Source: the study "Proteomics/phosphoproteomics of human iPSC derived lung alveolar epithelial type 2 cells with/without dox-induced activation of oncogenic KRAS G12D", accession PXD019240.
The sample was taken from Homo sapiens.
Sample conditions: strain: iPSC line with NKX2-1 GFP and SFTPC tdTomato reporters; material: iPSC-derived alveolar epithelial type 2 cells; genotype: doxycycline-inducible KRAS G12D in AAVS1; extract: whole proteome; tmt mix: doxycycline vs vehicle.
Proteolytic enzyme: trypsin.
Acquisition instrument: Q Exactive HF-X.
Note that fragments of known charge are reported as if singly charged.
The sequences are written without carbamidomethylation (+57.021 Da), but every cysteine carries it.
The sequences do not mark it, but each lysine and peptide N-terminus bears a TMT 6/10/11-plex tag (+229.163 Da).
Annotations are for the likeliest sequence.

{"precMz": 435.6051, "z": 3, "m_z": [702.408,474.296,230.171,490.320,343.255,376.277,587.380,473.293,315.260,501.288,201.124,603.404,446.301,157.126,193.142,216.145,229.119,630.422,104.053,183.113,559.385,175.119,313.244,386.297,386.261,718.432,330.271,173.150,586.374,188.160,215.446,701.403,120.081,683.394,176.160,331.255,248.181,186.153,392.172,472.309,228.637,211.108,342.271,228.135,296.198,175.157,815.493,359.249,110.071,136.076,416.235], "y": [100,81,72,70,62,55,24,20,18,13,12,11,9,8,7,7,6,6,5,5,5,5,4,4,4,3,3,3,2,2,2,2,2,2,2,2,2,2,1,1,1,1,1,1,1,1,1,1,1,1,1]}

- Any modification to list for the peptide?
  No.

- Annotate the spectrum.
  y1 +K 376.277, y2 +N 490.320, y3 +L 603.404, y4 +D 718.432, b1 +L 343.255, b2 +M 474.296, b3 +L 587.380, b4 +D 702.408, b5 +L 815.493, y1-NH3 359.249, y2-H2O 472.309, y2-NH3 473.293, y3-NH3 586.374, y4-NH3 701.403, a1 315.260, a2 446.301, a3 559.385, int. LD-CO 201.124, int. LN 228.135, int. LD 229.119, immonium M 104.053, cleaved tag 230.171

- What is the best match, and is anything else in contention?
  #1 LMLDLNK - 0.99